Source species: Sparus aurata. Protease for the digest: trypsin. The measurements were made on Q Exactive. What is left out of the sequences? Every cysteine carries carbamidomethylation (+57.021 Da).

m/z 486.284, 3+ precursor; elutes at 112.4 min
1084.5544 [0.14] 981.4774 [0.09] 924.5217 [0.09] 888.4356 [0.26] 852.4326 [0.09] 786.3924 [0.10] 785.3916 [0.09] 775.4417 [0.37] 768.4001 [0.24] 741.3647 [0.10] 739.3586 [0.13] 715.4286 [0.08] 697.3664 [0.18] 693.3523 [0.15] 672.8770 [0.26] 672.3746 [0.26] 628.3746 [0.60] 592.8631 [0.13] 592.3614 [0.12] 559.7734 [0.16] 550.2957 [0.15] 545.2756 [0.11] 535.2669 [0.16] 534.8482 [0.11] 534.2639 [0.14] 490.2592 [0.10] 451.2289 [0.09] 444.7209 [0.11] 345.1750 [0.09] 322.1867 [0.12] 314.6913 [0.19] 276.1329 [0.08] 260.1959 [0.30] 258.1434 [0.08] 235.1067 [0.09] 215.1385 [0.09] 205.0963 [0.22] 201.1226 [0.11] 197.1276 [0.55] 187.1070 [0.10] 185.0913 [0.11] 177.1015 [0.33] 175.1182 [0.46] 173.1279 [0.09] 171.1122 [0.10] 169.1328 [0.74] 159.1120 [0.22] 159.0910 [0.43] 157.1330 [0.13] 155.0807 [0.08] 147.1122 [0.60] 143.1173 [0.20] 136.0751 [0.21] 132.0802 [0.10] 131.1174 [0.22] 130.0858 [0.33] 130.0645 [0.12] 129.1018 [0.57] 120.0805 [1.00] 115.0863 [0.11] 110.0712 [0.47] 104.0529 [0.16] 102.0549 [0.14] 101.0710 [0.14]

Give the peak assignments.
147.11 (y1), 260.20 (y2), 534.85 (y9++), 592.36 (y10++), 672.37 (y11++), 741.36 (b6), 888.44 (b7), 444.72 (b7++), 129.10 (y1-H2O), 130.09 (y1-NH3), 120.08 (F immonium), 592.86 (y10++ isotope), 672.88 (y11++ isotope)

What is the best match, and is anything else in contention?
LCDVRPFLPVLK
Confidence in the match: near certain

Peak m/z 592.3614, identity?
The peak at m/z 592.3614 is assigned to y10++, which represents the last 10 residues (DVRPFLPVLK), charge 2+.

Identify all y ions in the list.
y1, y2, y9, y10 and y11.

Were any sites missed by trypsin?
The peptide contains none.